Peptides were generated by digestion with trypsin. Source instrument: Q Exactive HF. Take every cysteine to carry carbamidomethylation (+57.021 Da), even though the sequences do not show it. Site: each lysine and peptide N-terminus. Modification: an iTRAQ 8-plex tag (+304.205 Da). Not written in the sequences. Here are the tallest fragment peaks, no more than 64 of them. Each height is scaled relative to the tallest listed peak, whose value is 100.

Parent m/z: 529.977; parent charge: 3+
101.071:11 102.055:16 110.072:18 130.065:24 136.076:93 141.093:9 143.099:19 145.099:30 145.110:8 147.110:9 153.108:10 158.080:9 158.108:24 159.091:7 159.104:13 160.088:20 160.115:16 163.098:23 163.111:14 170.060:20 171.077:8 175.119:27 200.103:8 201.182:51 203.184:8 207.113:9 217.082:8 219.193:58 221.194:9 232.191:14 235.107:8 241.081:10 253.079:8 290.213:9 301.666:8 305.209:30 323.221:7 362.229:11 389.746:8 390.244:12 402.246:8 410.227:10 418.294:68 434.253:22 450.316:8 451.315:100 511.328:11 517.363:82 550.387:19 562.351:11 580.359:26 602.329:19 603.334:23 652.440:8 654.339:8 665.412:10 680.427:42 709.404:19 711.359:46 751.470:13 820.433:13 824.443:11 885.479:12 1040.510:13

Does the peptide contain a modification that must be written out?
No modifications to list.

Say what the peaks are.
{"y1": 451.315, "y2": 580.359, "y3": 709.404, "b1": 418.294, "b2": 517.363, "b3": 680.427, "b4": 751.470, "y2-H2O": 562.351, "y4-NH3": 820.433, "y4-H2O++": 410.227, "a3": 652.440, "imm. Q": 101.071, "imm. E": 102.055, "imm. Y": 136.076, "tag ion": 305.209}

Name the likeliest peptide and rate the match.
LVYAQEEK
Match confidence: 99%

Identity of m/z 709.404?
Ion: y3. m/z: 709.404. Corresponds to the last 3 residues (EEK), charge 1+.